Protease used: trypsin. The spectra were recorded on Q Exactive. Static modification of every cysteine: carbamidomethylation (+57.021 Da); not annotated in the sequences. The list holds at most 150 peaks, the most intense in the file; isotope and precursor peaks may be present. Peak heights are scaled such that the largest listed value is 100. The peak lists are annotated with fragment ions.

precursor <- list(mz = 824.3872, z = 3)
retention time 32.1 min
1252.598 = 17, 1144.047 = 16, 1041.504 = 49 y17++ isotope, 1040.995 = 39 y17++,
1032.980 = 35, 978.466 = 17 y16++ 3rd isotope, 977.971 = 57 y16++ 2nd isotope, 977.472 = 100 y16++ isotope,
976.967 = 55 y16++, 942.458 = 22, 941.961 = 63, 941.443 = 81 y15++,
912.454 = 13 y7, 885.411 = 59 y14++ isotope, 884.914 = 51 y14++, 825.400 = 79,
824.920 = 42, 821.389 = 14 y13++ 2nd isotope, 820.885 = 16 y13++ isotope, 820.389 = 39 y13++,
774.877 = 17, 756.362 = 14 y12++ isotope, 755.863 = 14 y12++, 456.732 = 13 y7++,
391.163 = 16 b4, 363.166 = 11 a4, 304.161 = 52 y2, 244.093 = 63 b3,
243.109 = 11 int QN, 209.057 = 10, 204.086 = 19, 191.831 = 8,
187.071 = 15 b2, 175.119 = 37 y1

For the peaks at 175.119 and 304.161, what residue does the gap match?
The step is 129.042; glutamate (E) has residue mass 129.043 and matches it.

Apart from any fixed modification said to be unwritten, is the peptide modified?
No.

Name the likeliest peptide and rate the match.
DAGFQALEEQNQVEPREPEER
Estimated probability: 99%

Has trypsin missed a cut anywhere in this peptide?
missed=1; after R16.

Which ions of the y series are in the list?
y1, y2, y7, y12, y13, y14, y15, y16 and y17.

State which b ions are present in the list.
b2, b3 and b4.

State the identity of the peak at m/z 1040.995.
m/z 1040.995 is due to y17++, that is, the last 17 residues (QALEEQNQVEPREPEER), charge 2+.